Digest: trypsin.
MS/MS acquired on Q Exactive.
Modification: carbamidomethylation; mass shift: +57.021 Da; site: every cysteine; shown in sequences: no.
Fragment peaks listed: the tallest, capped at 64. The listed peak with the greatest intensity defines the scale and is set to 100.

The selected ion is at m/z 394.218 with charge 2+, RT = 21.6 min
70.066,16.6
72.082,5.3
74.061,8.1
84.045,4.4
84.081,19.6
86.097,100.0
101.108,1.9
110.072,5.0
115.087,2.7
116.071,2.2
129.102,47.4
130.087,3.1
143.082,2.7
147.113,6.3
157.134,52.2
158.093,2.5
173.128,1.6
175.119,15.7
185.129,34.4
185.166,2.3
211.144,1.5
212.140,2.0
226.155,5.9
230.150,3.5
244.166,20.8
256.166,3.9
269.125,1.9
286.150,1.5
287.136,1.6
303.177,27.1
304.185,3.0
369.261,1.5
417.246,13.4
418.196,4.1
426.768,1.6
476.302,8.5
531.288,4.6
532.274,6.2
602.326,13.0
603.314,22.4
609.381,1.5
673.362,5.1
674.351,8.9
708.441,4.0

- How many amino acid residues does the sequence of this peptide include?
  It has 7 residues.

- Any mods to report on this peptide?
  None to report.

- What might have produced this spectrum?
  #1 LAADIER 0.99

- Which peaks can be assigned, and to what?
  175.119 = y1+, 417.246 = y3+, 532.274 = y4+, 603.314 = y5+, 674.351 = y6+, 185.129 = b2+, 256.166 = b3+, 158.093 = y1-NH3+, 286.150 = y2-H2O+, 287.136 = y2-NH3+, 157.134 = a2+, 115.087 = int AA-CO, 143.082 = int AA, 84.045 = Imm-E-H2O, 86.097 = Imm-L/I

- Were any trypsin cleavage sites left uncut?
  No missed sites.

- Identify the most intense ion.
  The annotation at m/z 86.097 is Imm-L/I, which stands for the immonium ion of leucine or isoleucine.

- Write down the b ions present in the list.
  b2 and b3.

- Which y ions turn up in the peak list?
  y1, y3, y4, y5 and y6.